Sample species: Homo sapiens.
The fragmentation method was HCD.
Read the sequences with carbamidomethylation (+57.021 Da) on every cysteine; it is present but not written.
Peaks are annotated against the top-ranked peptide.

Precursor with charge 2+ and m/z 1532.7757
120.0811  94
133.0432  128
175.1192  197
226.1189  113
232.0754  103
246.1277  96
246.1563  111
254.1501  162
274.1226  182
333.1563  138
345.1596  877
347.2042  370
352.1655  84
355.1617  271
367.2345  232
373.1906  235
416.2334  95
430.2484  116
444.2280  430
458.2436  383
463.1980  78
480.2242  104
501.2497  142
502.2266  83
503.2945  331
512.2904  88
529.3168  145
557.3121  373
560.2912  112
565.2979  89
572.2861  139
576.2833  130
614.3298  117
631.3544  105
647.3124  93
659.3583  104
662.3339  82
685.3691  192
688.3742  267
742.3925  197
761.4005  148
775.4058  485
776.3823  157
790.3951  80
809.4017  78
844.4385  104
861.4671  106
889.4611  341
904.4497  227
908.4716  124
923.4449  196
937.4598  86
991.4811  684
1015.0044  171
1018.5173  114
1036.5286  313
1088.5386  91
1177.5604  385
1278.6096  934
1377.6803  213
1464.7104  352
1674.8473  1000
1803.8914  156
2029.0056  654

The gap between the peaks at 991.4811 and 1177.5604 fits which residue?
Delta = 186.0793; match: tryptophan (W) (residue mass 186.0793).

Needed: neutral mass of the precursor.
The value is 3063.537 Da, the product of (m/z − 1.00728) and 2.

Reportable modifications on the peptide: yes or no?
No.

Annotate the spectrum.
y1 +R = 175.1192, y2 +A = 246.1563, y3 +T = 347.2042, y5 +GV = 503.2945, y6 +Q = 631.3544, y7 +G = 688.3742, y8 +S = 775.4058, y9 +E = 904.4497, y10 +S = 991.4811, y11 +W = 1177.5604, y12 +T = 1278.6096, y13 +V = 1377.6803, y14 +S = 1464.7104, y16 +PL = 1674.8473, y17 +E = 1803.8914, y19 +PQ = 2029.0056, y19++ = 1015.0044, y20++ +F = 1088.5386, b3 +IAC = 345.1596, b4 +L = 458.2436, b5 +V = 557.3121, b6 +Q = 685.3691, b7 +G = 742.3925, b8 +F = 889.4611, b9 +F = 1036.5286, y6-NH3 = 614.3298, b9-H2O = 1018.5173, a4 = 430.2484, a5 = 529.3168, a8 = 861.4671, PQ internal = 226.1189, AC internal = 232.0754, CL-CO internal = 246.1277, CL internal = 274.1226, QGF internal = 333.1563, GFF internal = 352.1655, PQE internal = 355.1617, CLV internal = 373.1906, ACLV internal = 444.2280, QGFF internal = 480.2242, CLVQ internal = 501.2497, FPQE internal = 502.2266, PQEPL internal = 565.2979, F immonium = 120.0811, C(cam) immonium = 133.0432

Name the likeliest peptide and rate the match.
1. IACLVQGFFPQEPLSVTWSESGQGVTAR 0.90

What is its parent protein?
Immunoglobulin heavy constant alpha 1 (IGHA1, P01876), residues 24 to 51.